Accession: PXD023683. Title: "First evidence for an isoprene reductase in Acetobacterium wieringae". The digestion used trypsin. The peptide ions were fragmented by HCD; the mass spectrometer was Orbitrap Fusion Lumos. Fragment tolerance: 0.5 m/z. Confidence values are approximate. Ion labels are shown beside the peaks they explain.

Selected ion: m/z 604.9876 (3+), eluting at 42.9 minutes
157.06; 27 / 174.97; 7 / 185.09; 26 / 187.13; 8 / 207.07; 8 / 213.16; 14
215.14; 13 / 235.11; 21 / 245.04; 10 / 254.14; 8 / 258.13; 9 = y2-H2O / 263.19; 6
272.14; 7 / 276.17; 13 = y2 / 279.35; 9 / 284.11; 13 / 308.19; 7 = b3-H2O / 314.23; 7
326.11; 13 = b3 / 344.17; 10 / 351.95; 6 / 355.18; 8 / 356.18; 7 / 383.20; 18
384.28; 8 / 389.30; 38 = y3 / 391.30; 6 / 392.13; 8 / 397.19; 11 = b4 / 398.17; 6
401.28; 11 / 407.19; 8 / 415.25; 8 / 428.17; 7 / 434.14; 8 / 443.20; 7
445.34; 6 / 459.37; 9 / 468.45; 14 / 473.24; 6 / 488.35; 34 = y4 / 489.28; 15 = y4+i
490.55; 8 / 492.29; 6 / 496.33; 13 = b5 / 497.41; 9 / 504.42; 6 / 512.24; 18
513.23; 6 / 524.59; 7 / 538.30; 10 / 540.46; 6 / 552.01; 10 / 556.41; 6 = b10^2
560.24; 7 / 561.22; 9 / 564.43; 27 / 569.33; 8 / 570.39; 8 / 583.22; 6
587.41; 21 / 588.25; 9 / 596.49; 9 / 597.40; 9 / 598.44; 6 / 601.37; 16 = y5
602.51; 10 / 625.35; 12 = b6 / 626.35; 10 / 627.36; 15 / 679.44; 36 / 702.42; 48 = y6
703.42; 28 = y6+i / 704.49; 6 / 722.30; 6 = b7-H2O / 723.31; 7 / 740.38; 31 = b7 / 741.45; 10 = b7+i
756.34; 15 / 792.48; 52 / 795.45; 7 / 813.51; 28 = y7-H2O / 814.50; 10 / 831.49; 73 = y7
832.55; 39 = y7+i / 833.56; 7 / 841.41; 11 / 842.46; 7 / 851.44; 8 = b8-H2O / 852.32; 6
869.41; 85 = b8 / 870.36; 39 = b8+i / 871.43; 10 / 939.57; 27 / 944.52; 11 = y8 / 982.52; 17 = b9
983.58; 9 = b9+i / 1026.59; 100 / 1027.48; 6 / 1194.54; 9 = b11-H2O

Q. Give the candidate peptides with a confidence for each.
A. LPDAVEDEIETIVLEK
Confidence in the match: 99%
Also possible: none found

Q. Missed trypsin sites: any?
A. There are none.

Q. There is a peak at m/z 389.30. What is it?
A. m/z 389.30: y3, the last 3 residues (LEK), charge 1+.

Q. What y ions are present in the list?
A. y2, y3, y4, y5, y6, y7 and y8.

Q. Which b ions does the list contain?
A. b3, b4, b5, b6, b7, b8, b9 and b10.